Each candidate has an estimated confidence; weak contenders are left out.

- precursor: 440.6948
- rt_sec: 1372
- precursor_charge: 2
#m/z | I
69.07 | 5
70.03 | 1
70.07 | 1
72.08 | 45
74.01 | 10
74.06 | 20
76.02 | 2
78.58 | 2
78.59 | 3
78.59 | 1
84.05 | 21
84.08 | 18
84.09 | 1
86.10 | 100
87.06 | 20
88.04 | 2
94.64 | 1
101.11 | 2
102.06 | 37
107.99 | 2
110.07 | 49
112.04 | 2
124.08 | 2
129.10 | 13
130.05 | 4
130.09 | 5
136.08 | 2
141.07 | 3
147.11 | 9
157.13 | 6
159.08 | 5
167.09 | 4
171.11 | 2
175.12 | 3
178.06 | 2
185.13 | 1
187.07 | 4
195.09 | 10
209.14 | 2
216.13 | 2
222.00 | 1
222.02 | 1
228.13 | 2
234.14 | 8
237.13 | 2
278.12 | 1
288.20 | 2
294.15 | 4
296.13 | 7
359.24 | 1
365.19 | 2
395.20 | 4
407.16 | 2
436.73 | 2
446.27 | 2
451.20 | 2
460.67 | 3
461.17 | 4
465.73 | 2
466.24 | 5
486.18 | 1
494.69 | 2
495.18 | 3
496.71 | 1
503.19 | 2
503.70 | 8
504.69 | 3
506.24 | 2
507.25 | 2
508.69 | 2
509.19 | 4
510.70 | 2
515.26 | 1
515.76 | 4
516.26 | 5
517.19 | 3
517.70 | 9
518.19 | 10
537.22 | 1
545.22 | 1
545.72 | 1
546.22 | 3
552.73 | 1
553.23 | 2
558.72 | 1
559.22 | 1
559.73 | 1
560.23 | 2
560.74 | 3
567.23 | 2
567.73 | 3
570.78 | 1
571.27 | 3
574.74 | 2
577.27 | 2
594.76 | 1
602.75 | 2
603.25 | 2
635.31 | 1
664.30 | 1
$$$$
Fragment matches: 84.05: imm(E-H2O), 86.10: imm(L/I), 88.04: imm(D), 102.06: a1, 175.12: y1, 288.20: y2, 359.24: y3, 446.27: y4, 664.30: y6
Possible sequences: {"ESCDSALR": 0.95}
PTMs: none
Elemental formula: C33H57N11O15S
Error: -0.7 ppm
Share of listed intensity explained: 29%
Species: Homo sapiens
Precursor neutral mass: 879.375 Da
Residues the ladder does not order: E1-S2, C3-D4

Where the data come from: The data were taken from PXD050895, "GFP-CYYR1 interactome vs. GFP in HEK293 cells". The sample analysed here came from Homo sapiens. The sample: strain: HEK293; material: cell lysate; extract: GFP-Trap affinity pull-down. Protease: trypsin. Peptides were fragmented with HCD and the spectra were recorded on Q Exactive HF-X.